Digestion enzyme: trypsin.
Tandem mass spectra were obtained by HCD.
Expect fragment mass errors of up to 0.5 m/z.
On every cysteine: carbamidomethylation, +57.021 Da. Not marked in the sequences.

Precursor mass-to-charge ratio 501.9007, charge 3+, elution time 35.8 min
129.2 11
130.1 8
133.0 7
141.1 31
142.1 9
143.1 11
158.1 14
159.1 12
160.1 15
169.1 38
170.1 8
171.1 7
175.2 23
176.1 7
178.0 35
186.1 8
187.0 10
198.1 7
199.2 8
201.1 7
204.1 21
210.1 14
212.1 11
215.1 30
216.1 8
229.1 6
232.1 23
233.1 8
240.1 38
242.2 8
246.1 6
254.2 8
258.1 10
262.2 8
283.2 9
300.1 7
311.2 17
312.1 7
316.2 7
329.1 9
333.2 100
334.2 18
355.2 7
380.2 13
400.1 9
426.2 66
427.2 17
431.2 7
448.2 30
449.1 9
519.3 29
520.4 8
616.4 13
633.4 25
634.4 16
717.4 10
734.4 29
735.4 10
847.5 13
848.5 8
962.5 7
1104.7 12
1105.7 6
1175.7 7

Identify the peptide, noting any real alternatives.
ACPAAADLTNADGTR
Reliability: firm

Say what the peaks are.
175.2 (y1), 333.2 (y3), 448.2 (y4), 519.3 (y5), 633.4 (y6), 734.4 (y7), 847.5 (y8), 962.5 (y9), 1104.7 (y11), 1175.7 (y12), 232.1 (b2), 329.1 (b3), 400.1 (b4), 158.1 (y1-NH3), 316.2 (y3-NH3), 431.2 (y4-NH3), 616.4 (y6-NH3), 311.2 (b3-H2O), 204.1 (a2), 449.1 (y4 isotope), 520.4 (y5 isotope), 735.4 (y7 isotope), 848.5 (y8 isotope), 1105.7 (y11 isotope)

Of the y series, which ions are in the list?
y1, y3, y4, y5, y6, y7, y8, y9, y11 and y12.

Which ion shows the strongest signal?
m/z: 333.2 | Ion: y3 | Description: the last 3 residues (GTR), charge 1+

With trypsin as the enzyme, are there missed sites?
Missed sites: 0.

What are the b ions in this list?
b2, b3 and b4.